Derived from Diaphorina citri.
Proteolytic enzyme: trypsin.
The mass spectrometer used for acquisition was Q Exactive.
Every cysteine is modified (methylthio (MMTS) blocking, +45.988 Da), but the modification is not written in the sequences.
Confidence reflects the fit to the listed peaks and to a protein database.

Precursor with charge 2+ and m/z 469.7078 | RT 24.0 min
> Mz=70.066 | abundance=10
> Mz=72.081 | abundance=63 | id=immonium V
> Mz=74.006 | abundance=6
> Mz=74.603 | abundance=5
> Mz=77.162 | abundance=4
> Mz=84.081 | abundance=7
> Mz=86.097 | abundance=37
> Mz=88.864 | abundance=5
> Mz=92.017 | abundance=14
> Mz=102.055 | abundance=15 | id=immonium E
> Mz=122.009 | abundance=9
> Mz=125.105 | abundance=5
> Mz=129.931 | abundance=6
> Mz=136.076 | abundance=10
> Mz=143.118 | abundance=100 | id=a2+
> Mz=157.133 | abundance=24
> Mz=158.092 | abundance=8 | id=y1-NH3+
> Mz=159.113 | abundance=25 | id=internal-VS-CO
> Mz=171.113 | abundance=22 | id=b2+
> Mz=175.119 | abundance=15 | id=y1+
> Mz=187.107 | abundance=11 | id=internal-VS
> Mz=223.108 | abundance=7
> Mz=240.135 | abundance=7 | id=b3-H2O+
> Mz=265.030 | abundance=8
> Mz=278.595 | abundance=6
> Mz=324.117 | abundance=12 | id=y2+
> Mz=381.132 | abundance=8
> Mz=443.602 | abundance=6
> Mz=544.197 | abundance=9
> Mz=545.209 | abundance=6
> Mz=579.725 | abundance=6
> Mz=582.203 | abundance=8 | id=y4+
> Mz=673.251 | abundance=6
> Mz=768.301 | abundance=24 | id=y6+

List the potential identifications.
1. AVSVEECR [99%]

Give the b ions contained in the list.
b2.